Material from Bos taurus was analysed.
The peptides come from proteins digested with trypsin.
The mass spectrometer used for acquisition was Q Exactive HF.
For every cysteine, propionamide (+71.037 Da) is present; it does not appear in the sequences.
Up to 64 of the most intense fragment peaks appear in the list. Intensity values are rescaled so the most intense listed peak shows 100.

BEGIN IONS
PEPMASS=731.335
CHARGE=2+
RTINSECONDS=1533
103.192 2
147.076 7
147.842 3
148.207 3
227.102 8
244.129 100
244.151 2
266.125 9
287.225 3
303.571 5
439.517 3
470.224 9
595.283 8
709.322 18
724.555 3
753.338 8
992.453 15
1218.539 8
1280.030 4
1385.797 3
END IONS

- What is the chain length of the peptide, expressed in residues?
  Number of residues: 13.

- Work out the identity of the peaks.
  147.076,y1
227.102,y2-NH3
244.129,y2
266.125,b2
470.224,y4
595.283,b5
709.322,b6
753.338,y7
1218.539,b11

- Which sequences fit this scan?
  HQSEINPGEPEPQ
Certainty: near certain
Lower-ranked matches: none found